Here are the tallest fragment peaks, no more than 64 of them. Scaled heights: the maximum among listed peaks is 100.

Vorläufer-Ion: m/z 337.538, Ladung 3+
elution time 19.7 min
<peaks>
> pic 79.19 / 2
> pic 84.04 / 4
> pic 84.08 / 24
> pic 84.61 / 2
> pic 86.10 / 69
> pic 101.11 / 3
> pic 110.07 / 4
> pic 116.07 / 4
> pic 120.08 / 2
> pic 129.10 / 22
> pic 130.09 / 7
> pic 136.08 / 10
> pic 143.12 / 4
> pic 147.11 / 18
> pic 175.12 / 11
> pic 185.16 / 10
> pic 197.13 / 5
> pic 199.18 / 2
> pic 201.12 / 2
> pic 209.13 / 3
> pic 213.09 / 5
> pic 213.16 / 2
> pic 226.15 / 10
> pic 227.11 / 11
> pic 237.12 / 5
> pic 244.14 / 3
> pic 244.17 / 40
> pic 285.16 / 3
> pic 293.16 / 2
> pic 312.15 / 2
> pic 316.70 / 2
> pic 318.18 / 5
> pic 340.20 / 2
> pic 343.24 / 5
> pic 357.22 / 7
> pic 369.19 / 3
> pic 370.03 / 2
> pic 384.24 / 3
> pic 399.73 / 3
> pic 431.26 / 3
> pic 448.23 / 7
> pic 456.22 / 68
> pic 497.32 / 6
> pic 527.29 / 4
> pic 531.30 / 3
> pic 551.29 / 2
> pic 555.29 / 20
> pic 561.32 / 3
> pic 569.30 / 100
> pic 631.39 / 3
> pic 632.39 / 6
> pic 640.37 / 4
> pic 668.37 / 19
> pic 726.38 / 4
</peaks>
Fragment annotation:
ion	m/z
Imm-K-17	84.08
Imm-L/I	86.10
Imm-K	101.11
y1-18	129.10
y1-17	130.09
y1	147.11
a2	185.16
b2	213.16
y2-18	226.15
y2	244.17
int. PDV	312.15
y3	343.24
int. LSR	357.22
int. RPD	369.19
y7^2	399.73
int. SRPD	456.22
b6	668.37
Best candidate: VLSRPDVPK
Chance of being right: 95%
Mods: none | Explained intensity: 54% | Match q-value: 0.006 | Source protein: Prohibitin (TGME49_233100, A0A125YWW4) | Position in protein: 100-108 | Measured neutral mass: 1009.592 Da | Residues the ladder does not order: V1-L2, S3-D6

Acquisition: The sample was sourced from Toxoplasma gondii ME49. The study asks how formin 1 (FRM1) in Toxoplasma gondii is positioned at the parasite apex and regulated during the switch from intracellular replication to motility. Proteins bound to beads, likely co-purifying with FRM1, were identified by mass spectrometry; this revealed a complex with a protein methyltransferase. Protease used: trypsin. Instrument = Orbitrap Eclipse.